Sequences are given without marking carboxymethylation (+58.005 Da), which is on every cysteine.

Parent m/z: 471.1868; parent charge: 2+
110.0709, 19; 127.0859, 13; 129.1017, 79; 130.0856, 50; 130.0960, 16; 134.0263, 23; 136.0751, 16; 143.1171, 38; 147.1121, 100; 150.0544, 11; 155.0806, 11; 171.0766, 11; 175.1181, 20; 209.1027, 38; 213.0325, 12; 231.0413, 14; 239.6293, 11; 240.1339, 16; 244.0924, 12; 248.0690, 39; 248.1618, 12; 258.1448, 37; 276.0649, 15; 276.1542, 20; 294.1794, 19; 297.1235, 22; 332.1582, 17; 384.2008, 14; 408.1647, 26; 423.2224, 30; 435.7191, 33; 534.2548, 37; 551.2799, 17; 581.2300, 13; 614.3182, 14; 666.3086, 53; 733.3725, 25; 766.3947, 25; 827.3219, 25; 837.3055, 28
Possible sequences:
- NCDQFEK	99%
Molecular formula: C38H56N10O16S
Mass error: -0.6 ppm
Matched intensity: 50%
Cleavages seen: 6 of 6
From protein: Albumin (ALB, P02769)
Location: 414-420
Taxon: Bos taurus
Observed mass: 940.359 Da
Specificity: one end was not made by the enzyme
Order not fixed by the main ion series: none
Fragment matches: 129.10 -> y1-H2O, 130.09 -> y1-NH3, 147.11 -> y1, 244.09 -> internal DQ, 248.07 -> a2, 258.14 -> y2-H2O, 276.06 -> b2, 276.15 -> y2, 423.22 -> y3, 534.25 -> y4-NH3, 551.28 -> y4, 666.31 -> y5, 827.32 -> y6

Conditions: The material is from Homo sapiens. Sample conditions: strain: adipose-derived mesenchymal stromal cells; material: conditioned medium; treatment: none (resting); extract: proteins retained on 3 kDa filter. The peptides come from proteins digested with trypsin. Instrument: Orbitrap Fusion.